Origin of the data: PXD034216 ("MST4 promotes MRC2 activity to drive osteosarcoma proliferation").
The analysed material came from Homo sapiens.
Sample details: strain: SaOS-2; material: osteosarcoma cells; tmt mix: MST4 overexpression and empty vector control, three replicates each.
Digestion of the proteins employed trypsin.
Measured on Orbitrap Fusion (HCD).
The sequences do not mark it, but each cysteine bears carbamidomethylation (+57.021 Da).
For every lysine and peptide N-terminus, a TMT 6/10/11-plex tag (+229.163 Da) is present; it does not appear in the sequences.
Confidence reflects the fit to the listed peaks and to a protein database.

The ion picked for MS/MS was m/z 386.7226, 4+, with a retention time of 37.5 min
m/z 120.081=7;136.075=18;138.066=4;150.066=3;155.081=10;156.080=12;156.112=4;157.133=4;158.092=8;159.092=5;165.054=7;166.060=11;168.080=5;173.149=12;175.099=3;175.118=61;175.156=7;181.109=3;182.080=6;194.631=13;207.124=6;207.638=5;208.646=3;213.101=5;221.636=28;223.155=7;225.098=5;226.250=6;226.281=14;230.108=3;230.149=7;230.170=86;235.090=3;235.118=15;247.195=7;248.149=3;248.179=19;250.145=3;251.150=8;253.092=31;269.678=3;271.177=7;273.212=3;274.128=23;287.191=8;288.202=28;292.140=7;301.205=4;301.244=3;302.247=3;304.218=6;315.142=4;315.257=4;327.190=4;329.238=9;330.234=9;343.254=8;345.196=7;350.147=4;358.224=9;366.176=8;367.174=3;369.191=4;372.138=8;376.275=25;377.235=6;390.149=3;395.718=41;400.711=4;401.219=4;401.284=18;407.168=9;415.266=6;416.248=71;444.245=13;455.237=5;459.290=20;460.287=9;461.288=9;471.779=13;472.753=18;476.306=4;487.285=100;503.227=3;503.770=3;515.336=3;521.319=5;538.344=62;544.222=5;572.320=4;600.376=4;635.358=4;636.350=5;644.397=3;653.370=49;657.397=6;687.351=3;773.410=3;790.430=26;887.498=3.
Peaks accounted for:
- 175.118: y1 +R
- 288.202: y2 +L
- 401.284: y3 +I
- 538.344: y4 +H
- 269.678: y4^2
- 653.370: y5 +D
- 327.190: y5^2
- 790.430: y6 +H
- 395.718: y6^2
- 444.245: y7^2 +P
- 472.753: y8^2 +G
- 416.248: b1 +W
- 487.285: b2 +A
- 600.376: b3 +I
- 657.397: b4 +G
- 503.770: b7^2 +PHD
- 158.092: y1-NH3
- 271.177: y2-NH3
- 521.319: y4-NH3
- 635.358: y5-H2O
- 636.350: y5-NH3
- 773.410: y6-NH3
- 459.290: a2
- 155.081: int GP
- 207.124: int PH-CO
- 223.155: int HI-CO
- 225.098: int HD-CO
- 235.118: int PH
- 251.150: int HI
- 253.092: int HD
- 292.140: int GPH
- 350.147: int PHD
- 366.176: int DHI
- 390.149: int HDH
- 407.168: int GPHD
- 159.092: immonium W
- 230.170: whole tag
Best candidate: WAIGPHDHILR (very strong, 99%)
Formula: C69[13C]4H111N20[15N]O16 | Theoretical neutral mass: 1542.8622 Da | Bonds covered: 10 of 10 | Source protein: Hedgehog-interacting protein (HHIP, Q96QV1)